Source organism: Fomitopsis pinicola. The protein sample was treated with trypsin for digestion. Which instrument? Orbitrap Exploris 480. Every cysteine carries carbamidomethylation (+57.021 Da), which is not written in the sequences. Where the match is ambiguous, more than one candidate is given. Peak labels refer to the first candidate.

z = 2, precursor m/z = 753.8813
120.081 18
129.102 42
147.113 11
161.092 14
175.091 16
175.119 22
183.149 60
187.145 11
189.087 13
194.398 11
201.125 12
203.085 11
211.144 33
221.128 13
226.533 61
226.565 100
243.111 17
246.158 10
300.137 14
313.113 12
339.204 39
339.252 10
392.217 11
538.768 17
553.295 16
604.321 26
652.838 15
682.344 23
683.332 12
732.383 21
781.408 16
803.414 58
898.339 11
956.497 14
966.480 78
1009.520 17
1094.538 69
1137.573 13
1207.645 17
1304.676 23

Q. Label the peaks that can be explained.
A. 966.480 [y9], 1094.538 [y10], 803.414 [y8], 339.204 [PIQ internal], 604.321 [y6], 1304.676 [y12], 175.119 [y1], 732.383 [y7], 175.091 [a2], 652.838 [y12^2], 300.137 [b3], 203.085 [b2], 246.158 [y2]

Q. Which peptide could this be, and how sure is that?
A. MAPIQYAQGVAMAR
Assignment confidence: 0.99
Likely co-fragmented peptide: TSQNSELNNMQDLVEDYKK [z=3] - 147.113 [y1], 189.087 [b2], 553.295 [y4], 682.344 [y5], 781.408 [y6], 1009.520 [y8], 1137.573 [y9]